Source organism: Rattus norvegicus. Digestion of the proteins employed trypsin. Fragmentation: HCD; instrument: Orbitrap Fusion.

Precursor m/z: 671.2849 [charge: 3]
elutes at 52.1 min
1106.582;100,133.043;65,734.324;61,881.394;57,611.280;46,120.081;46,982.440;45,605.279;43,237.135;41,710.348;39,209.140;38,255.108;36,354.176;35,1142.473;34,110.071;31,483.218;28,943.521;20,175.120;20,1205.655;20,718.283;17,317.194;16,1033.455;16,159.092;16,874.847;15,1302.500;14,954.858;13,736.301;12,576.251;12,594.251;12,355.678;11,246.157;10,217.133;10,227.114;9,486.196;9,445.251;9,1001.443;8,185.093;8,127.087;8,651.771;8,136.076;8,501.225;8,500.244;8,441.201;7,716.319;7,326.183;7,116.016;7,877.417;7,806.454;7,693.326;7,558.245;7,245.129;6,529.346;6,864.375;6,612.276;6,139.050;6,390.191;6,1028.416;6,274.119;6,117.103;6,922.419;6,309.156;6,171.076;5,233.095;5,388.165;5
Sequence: [+26.0157]-NNVEQVC[+57.0215]C[+57.0215]TFEC[+57.0215]QAAR
Confidence in the match: strong
Mods: an acetaldehyde adduct on the N-terminus, carbamidomethylation on C7, carbamidomethylation on C8 and carbamidomethylation on C12
Error: -0.9 ppm
Matched intensity: 56%
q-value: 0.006
Protein match: Collagen alpha-1(VI) chain (Col6a1, D3ZUL3)
Location: 249-264
Taxon: Rattus norvegicus
Observed mass: 2010.833 Da
Order not shown by the fragments: N1-N2
What each peak is: y1 at 175.120 | y2 at 246.157 | y3 at 317.194 | y4 at 445.251 | y5 at 605.279 | y6 at 734.324 | y7 at 881.394 | y7²⁺ at 441.201 | y8 at 982.440 | y9 at 1142.473 | y10 at 1302.500 | b2 at 255.108 | b3 at 354.176 | b4 at 483.218 | b5 at 611.280 | b6 at 710.348 | y6-H2O at 716.319 | y7-NH3 at 864.375 | b5-NH3 at 594.251 | b6-NH3 at 693.326 | a2 at 227.114 | a3 at 326.183 | int. QVC[+57.0215] at 388.165 | imm(F) at 120.081 | imm(C(cam)) at 133.043